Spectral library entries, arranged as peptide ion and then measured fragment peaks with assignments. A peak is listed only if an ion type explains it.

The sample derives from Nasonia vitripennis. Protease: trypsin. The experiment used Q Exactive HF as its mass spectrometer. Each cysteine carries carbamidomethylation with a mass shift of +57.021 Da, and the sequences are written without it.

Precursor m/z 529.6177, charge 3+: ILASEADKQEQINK
BEGIN PEAKS
129.102 ... 0.879 = y_1-H2O,
130.086 ... 0.186 = y_1-NH3,
147.113 ... 0.348 = y_1,
159.077 ... 0.052 = internal AS,
185.128 ... 0.050 = internal LA,
199.071 ... 0.074 = internal SE-H2O,
199.180 ... 0.853 = a_2,
217.082 ... 0.059 = internal SE,
227.175 ... 0.353 = b_2,
244.129 ... 0.083 = y_2-NH3,
261.155 ... 0.302 = y_2,
270.109 ... 0.060 = internal ASE-H2O,
288.118 ... 0.086 = internal ASE,
374.239 ... 0.098 = y_3,
537.284 ... 0.087 = y_9 2+,
601.805 ... 0.105 = y_10 2+,
631.347 ... 0.120 = y_5,
645.319 ... 0.272 = y_11 2+,
671.830 ... 0.086 = y_12-H2O 2+,
672.330 ... 0.156 = y_12-NH3 2+,
680.838 ... 1.000 = y_12 2+,
728.374 ... 0.051 = y_13-H2O 2+,
737.380 ... 0.429 = y_13 2+,
759.393 ... 0.095 = y_6,
887.491 ... 0.097 = y_7,
1002.524 ... 0.115 = y_8,
1073.560 ... 0.093 = y_9
END PEAKS
Confidence: firm, 99%

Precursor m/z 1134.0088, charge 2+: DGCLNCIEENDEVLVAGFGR
BEGIN PEAKS
175.119 ... 0.054 = y_1,
232.140 ... 0.168 = y_2,
246.126 ... 0.036 = internal CL-CO,
274.122 ... 0.038 = internal CL,
275.080 ... 0.057 = internal NC,
305.090 ... 0.035 = a_3,
333.086 ... 0.354 = b_3,
379.209 ... 0.086 = y_3,
388.164 ... 0.100 = internal CLN,
436.229 ... 0.503 = y_4,
446.170 ... 0.075 = b_4,
507.267 ... 1.000 = y_5,
542.204 ... 0.035 = b_5-H2O,
543.187 ... 0.078 = b_5-NH3,
560.212 ... 0.155 = b_5,
606.335 ... 0.432 = y_6,
703.218 ... 0.100 = b_6-NH3,
719.419 ... 0.449 = y_7,
720.244 ... 0.147 = b_6,
816.298 ... 0.061 = b_7-NH3,
818.490 ... 0.133 = y_8,
833.324 ... 0.060 = b_7,
945.339 ... 0.030 = b_8-NH3,
947.531 ... 0.177 = y_9,
1062.560 ... 0.151 = y_10,
1176.601 ... 0.286 = y_11,
1287.637 ... 0.046 = y_12-H2O,
1288.623 ... 0.055 = y_12-NH3,
1305.643 ... 0.369 = y_12,
1416.680 ... 0.109 = y_13-H2O,
1434.685 ... 0.748 = y_13,
1547.771 ... 0.323 = y_14,
1690.787 ... 0.046 = y_15-NH3,
1707.800 ... 0.262 = y_15,
1821.837 ... 0.315 = y_16
END PEAKS
Confidence: firm, 99%

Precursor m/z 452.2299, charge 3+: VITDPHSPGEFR
BEGIN PEAKS
110.072 ... 0.164 = imm H,
120.081 ... 0.052 = imm F,
175.119 ... 0.110 = y_1,
185.165 ... 1.000 = a_2,
207.124 ... 0.099 = internal PH-CO,
213.159 ... 0.271 = b_2,
215.138 ... 0.028 = internal IT,
217.081 ... 0.022 = internal TD,
225.097 ... 0.080 = internal HS,
235.119 ... 0.687 = internal PH,
322.148 ... 0.090 = internal PHS,
322.186 ... 0.198 = y_2,
406.194 ... 0.104 = y_7-H2O 2+,
415.201 ... 0.176 = y_7 2+,
454.721 ... 0.305 = y_8-H2O 2+,
463.727 ... 0.687 = y_8 2+,
562.757 ... 0.020 = y_10-H2O 2+,
571.764 ... 0.105 = y_10 2+,
605.303 ... 0.538 = y_5,
628.305 ... 0.031 = y_11 2+,
674.324 ... 0.119 = y_6-H2O,
692.336 ... 0.625 = y_6,
829.394 ... 0.097 = y_7,
926.445 ... 0.094 = y_8
END PEAKS
Confidence: firm, 99%

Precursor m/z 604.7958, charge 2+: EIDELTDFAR
BEGIN PEAKS
84.045 ... 0.094 = imm E-H2O,
86.097 ... 0.919 = imm L/I,
88.040 ... 0.052 = imm D,
102.055 ... 0.180 = a_1,
120.081 ... 0.374 = imm F,
175.119 ... 0.268 = y_1,
201.123 ... 0.145 = internal ID-CO,
215.138 ... 1.000 = a_2,
217.081 ... 0.082 = internal TD,
225.122 ... 0.240 = b_2-H2O,
229.119 ... 0.058 = internal ID,
243.133 ... 0.132 = b_2,
245.076 ... 0.515 = internal DE,
246.155 ... 0.075 = y_2,
340.149 ... 0.247 = b_3-H2O,
358.158 ... 0.109 = b_3,
393.223 ... 0.301 = y_3,
469.189 ... 0.072 = b_4-H2O,
487.202 ... 0.045 = b_4,
508.251 ... 0.218 = y_4,
609.297 ... 0.695 = y_5,
722.381 ... 0.411 = y_6,
833.413 ... 0.075 = y_7-H2O,
851.422 ... 0.227 = y_7,
966.450 ... 0.601 = y_8
END PEAKS
Confidence: firm, 99%

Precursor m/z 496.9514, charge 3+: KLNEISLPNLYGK
BEGIN PEAKS
129.102 ... 0.992 = y_1-H2O,
130.085 ... 0.317 = y_1-NH3,
136.075 ... 0.554 = imm Y,
147.112 ... 0.635 = y_1,
204.135 ... 0.084 = y_2,
325.186 ... 0.227 = internal LPN,
330.163 ... 0.198 = internal EIS,
337.678 ... 0.085 = y_6-NH3 2+,
346.191 ... 0.570 = y_6 2+,
367.196 ... 0.250 = y_3,
480.277 ... 0.161 = y_4,
485.267 ... 0.214 = b_4,
488.248 ... 0.089 = internal PNLY,
577.294 ... 0.093 = y_5-NH3,
594.331 ... 0.368 = y_5,
598.350 ... 0.085 = b_5,
667.375 ... 0.334 = b_6-H2O,
685.385 ... 0.514 = b_6,
691.375 ... 1.000 = y_6,
798.462 ... 0.101 = b_7
END PEAKS
Confidence: firm, 99%